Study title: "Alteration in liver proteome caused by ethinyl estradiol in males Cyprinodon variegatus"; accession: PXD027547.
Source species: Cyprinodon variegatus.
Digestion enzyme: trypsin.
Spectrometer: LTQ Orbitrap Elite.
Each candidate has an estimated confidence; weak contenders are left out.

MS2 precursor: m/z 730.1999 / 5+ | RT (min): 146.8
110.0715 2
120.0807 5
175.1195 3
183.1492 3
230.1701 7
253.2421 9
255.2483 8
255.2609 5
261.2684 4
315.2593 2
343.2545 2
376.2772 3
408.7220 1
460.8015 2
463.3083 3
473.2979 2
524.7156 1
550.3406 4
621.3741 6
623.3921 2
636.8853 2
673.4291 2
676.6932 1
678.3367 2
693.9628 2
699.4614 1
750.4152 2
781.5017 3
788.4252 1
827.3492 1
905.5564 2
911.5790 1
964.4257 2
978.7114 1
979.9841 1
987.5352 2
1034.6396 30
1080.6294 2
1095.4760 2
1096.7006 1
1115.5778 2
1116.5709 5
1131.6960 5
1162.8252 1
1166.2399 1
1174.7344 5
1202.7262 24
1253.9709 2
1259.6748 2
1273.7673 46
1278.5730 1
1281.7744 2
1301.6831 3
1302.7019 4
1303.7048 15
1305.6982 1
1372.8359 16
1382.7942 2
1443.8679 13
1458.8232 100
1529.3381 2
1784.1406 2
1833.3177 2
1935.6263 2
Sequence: [TMT6plex]-K[TMT6plex]IGYNPAAVAFVPISGWHGDNMLEASSK[TMT6plex] (0.90)
Order taken from the database: K1-Y4, F11-L23
Fragment annotation:
imm. H: 110.0715
imm. F: 120.0807
cleaved tag: 230.1701
y1: 376.2772
b4++: 460.8015
y2: 463.3083
y3: 550.3406
y4: 621.3741
internal PISGWH: 678.3367
y5: 750.4152
b5: 1034.6396
b6: 1131.6960
a7: 1174.7344
b7: 1202.7262
b8: 1273.7673
b9: 1372.8359
b10: 1443.8679